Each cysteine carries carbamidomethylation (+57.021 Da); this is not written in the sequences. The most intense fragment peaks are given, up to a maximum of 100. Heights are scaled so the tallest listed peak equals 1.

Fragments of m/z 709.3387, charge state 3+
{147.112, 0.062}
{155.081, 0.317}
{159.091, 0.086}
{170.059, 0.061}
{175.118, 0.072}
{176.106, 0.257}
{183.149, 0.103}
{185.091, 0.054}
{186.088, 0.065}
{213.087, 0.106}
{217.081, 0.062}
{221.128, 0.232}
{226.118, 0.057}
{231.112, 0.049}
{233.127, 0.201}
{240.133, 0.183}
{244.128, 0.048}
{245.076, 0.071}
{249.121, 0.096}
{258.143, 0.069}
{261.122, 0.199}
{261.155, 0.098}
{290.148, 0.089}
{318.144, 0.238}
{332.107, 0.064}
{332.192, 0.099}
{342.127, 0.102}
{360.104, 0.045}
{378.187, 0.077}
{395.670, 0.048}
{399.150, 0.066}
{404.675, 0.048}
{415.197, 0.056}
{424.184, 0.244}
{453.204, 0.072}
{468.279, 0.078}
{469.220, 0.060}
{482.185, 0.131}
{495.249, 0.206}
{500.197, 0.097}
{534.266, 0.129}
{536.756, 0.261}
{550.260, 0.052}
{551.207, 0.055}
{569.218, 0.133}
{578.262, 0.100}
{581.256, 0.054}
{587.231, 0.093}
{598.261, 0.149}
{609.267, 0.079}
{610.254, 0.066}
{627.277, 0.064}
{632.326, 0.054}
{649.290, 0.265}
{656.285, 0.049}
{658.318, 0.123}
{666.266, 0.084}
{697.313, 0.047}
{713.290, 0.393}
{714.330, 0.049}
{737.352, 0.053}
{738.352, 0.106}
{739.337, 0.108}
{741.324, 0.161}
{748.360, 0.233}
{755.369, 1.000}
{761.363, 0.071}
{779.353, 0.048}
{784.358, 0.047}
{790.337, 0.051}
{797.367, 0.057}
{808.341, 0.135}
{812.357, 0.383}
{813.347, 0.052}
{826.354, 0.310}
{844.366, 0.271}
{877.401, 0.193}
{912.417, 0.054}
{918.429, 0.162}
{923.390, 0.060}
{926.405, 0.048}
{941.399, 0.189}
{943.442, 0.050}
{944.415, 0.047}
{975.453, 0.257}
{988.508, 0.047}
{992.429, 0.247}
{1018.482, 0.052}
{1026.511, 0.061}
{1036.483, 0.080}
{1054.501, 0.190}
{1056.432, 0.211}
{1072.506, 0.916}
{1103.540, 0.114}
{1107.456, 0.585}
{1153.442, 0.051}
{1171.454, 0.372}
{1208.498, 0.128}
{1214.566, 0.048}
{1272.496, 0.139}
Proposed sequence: EKPDEGTSPIPGYPYYANK
How sure: near certain, 99%
Mods: none
Molecular formula: C97H140N22O32
Precursor mass error: -2.9 ppm
Bonds covered: 12 of 18
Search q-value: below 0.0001
Protein match: TRIB1_2 (MEDL_35368, A0A8S3SZ87)
Taxon: Mytilus edulis
Measured neutral mass: 2124.994 Da
Fragment ions: 147.112 is y1+ | 240.133 is b2-H2O+ | 244.128 is y2-NH3+ | 258.143 is b2+ | 261.155 is y2+ | 318.144 is internal-PGY | 332.192 is y3+ | 342.127 is internal-PDE | 378.187 is y6++ | 399.150 is internal-PDEG | 415.197 is internal-PGYP | 424.184 is internal-YPY | 495.249 is y4+ | 500.197 is internal-PDEGT | 536.756 is y9++ | 578.262 is internal-PGYPY | 581.256 is b5-H2O+ | 587.231 is internal-PDEGTS | 609.267 is internal-PYYAN | 656.285 is b6+ | 658.318 is y5+ | 741.324 is internal-PGYPYY | 755.369 is y6+ | 826.354 is b8-H2O+ | 844.366 is b8+ | 877.401 is y16-H2O++ | 918.429 is y7+ | 975.453 is y8+ | 1026.511 is a10+ | 1036.483 is b10-H2O+ | 1054.501 is b10+ | 1072.506 is y9+

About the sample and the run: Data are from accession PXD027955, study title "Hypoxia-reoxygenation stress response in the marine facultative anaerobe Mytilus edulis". Sampled organism(s): Mytilus edulis. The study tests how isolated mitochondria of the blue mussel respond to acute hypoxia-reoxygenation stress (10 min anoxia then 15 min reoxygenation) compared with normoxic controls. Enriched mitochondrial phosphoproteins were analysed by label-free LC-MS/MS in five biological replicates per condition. Sample details: material: digestive gland mitochondria; extract: phosphoprotein enrichment; treatment: normoxic control. enzyme=trypsin. The data come from Q Exactive.